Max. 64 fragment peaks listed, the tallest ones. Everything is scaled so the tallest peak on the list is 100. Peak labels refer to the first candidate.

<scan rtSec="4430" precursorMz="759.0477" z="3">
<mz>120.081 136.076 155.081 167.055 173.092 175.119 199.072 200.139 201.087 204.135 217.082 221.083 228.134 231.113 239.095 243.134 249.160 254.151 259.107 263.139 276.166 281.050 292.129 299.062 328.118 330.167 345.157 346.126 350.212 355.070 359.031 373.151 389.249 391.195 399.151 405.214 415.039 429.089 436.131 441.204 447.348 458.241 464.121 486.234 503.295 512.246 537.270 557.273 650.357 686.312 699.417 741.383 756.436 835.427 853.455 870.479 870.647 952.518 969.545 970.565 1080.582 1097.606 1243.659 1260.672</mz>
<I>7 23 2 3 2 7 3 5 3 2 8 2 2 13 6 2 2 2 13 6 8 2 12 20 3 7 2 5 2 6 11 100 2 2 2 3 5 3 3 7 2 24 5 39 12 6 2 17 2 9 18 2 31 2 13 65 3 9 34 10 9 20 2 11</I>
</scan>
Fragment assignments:
175.119 → y1+
276.166 → y2+
389.249 → y3+
503.295 → y4+
699.417 → y6+
350.212 → y6++
756.436 → y7+
870.479 → y8+
969.545 → y9+
1097.606 → y10+
1260.672 → y11+
259.107 → b2+
373.151 → b3+
486.234 → b4+
853.455 → y8-NH3+
952.518 → y9-NH3+
1080.582 → y10-NH3+
231.113 → a2+
345.157 → a3+
458.241 → a4+
155.081 → internal GP
200.139 → internal NL-CO
228.134 → internal NL
243.134 → internal EL
254.151 → internal GPV
292.129 → internal YQ
391.195 → internal YQV
405.214 → internal LYQ
120.081 → imm. F
136.076 → imm. Y
Hits: {"[-17.0265]-QFNLGETELYQVNGPVNLTR": 0.99}
Mods: cyclisation to pyroglutamate on the N-terminus
Formula: C101H155N27O33
Theoretical neutral mass: 2274.1281 Da
Mass error: -3.0 ppm
Matched intensity: 74%
Measured neutral mass: 2274.121 Da

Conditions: The digest was prepared with trypsin. The measurements used Q Exactive Plus as the mass spectrometer and HCD for fragmentation.